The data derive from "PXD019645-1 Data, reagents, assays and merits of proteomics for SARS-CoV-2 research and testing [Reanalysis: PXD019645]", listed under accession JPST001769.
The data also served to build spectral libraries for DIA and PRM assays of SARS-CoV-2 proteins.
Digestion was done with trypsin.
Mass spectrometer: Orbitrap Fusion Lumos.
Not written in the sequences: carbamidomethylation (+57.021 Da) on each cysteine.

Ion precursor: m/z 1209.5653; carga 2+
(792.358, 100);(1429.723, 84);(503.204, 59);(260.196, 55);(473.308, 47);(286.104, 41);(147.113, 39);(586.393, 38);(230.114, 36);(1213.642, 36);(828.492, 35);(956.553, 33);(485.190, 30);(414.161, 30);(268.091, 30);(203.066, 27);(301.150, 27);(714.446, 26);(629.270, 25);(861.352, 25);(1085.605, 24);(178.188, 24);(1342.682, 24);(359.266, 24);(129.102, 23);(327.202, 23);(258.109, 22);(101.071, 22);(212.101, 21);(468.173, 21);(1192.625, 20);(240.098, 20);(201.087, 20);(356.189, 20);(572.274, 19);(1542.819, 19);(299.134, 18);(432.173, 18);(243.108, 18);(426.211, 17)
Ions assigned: y1 +K (147.113) | y2 +L (260.196) | y3 +V (359.266) | y4 +N (473.308) | y5 +L (586.393) | y6 +Q (714.446) | y7 +N (828.492) | y8 +Q (956.553) | y9 +E (1085.605) | y10 +Q (1213.642) | y11 +E (1342.682) | y12 +S (1429.723) | y13 +L (1542.819) | b2 +DS (203.066) | b4 +TQ (432.173) | b5 +A (503.204) | y1-H2O (129.102) | b3-H2O (286.104) | b4-H2O (414.161) | AE internal (201.087) | TQ-H2O internal (212.101) | TQ internal (230.114) | EQ-H2O internal (240.098) | QN internal (243.108) | EQ internal (258.109) | TQA internal (301.150) | LNV internal (327.202) | immonium Q (101.071)
Putative peptide: DSTQAEEDLSEQEQNQLNVLK [99%]
Modifications: none
Precursor error: -1.4 ppm
Measured neutral mass: 2417.116 Da